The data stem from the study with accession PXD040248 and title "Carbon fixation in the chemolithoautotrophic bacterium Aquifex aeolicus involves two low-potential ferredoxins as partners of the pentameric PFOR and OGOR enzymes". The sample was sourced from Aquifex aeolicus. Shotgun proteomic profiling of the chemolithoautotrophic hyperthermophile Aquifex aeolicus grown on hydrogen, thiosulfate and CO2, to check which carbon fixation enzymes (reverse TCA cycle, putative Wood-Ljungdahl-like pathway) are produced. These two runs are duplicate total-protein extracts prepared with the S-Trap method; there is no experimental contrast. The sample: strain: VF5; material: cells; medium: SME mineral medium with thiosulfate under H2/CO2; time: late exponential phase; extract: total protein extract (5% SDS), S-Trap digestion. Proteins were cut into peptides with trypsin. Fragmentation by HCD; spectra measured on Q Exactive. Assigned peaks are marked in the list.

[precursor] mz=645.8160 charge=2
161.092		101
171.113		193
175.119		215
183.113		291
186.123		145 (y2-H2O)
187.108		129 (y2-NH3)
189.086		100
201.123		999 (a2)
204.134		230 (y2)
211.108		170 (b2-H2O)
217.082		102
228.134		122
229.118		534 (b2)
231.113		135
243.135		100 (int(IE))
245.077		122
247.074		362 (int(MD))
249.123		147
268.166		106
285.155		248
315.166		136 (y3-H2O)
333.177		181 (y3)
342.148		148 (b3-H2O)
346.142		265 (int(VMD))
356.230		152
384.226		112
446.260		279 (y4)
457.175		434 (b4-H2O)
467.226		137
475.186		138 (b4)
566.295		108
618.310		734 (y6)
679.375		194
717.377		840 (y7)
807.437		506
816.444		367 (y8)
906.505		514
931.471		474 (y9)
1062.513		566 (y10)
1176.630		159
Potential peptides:
- EVMDVVGDIEGK (confident)
Modified residues: none | Calculated mass: 1289.6173 Da | Error: +0.1 ppm | Explained intensity: 66% | Backbone bonds with an ion: 8 of 11 | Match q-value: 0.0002 | Neutral mass: 1289.617 Da | Order not fixed by the main ion series: E1-V2, G7-D8, G11-K12